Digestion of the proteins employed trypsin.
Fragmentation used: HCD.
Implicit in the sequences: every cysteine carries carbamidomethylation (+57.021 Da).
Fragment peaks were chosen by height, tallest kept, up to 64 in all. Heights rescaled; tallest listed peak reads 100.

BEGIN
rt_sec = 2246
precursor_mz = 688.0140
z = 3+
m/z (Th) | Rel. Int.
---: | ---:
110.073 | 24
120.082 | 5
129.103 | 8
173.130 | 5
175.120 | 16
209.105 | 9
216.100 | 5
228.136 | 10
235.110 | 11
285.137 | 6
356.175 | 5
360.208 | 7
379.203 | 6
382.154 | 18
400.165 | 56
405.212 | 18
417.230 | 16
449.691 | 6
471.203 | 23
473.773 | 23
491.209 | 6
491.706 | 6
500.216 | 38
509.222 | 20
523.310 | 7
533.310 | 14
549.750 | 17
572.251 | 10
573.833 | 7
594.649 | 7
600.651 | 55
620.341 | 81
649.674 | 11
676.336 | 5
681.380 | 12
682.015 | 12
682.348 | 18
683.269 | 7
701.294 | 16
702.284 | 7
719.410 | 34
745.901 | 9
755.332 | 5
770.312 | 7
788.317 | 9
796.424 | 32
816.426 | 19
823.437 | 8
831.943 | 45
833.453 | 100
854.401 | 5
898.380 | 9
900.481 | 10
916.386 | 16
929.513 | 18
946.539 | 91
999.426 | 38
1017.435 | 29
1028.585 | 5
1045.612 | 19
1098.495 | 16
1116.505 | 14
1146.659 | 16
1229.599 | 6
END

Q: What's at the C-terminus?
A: It is lysine (K).

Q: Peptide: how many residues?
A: A total of 19 residues.

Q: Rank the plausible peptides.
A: DFHATESQTVLN(deam)VSKGEAK (0.90)

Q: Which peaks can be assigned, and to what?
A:
immonium H 110.073
immonium F 120.082
y1-H2O 129.103
int. HA 209.105
int. SQ 216.100
a2 235.110
int. FH 285.137
int. FHA 356.175
b3-H2O 382.154
b3 400.165
y8^2 417.230
b8-H2O^2 449.691
b4 471.203
y9^2 473.773
b9-H2O^2 500.216
b9^2 509.222
y10^2 523.310
b10-H2O^2 549.750
b5 572.251
y11^2 573.833
y17^3 600.651
y18^3 649.674
y13^2 681.380
p-H2O^3 682.015
p-NH3^3 682.348
b6-H2O 683.269
b6 701.294
y14^2 745.901
b7-H2O 770.312
b7 788.317
y15^2 796.424
y8-NH3 816.426
y16-NH3^2 823.437
y16^2 831.943
y8 833.453
b8-H2O 898.380
y17^2 900.481
b8 916.386
y9-NH3 929.513
y9 946.539
b9-H2O 999.426
b9 1017.435
y10-NH3 1028.585
y10 1045.612
b10-H2O 1098.495
b10 1116.505
y11 1146.659
b11 1229.599